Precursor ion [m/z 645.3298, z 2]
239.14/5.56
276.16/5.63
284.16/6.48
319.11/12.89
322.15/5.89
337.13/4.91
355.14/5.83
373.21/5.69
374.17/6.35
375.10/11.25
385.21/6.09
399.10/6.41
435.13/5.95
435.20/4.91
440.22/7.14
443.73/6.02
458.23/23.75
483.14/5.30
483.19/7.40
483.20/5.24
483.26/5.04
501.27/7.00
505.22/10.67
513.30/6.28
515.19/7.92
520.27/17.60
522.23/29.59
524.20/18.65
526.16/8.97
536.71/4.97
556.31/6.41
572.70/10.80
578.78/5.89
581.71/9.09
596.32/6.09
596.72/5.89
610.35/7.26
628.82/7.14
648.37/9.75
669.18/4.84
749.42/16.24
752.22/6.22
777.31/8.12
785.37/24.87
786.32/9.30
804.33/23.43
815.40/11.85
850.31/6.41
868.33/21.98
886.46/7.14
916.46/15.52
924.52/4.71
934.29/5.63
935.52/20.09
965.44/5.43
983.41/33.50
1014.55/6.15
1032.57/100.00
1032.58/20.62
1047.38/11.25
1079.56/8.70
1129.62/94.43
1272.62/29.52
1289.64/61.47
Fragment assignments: 276.16 [y2 +EK], 520.27 [y4 +PF], 648.37 [y5 +K], 749.42 [y6 +T], 935.52 [y8 +SV], 1032.57 [y9 +P], 1129.62 [y10 +P], 355.14 [b3 +C[Carbamidomethyl]PP], 1014.55 [y9-H2O], 556.31 [y10-H2O++], 337.13 [b3-H2O], 284.16 [int PSV], 374.17 [int PFE], 385.21 [int PSVT], 513.30 [int PSVTK], 610.35 [int PPSVTK]
Interpretation: C[Carbamidomethyl]PPSVTKPFEK
Certainty: 99%
PTMs: carbamidomethylation on C1
Molecular formula: C58H92N14O17S
Intensity explained: 36%
Cleavages seen: 7 of 10
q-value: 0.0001
Protein match: DBH-like monooxygenase protein 2 homolog (LOC113120504, A0A6P6RLI1)
Precursor neutral mass: 1288.645 Da
Residues the ladder does not order: S4-V5, P8-F9, E10-K11

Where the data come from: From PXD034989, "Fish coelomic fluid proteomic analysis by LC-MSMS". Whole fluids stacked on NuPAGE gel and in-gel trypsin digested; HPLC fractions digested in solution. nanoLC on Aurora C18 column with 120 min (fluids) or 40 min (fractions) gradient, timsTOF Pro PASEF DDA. The protease here was trypsin. MS/MS acquired on timsTOF Pro.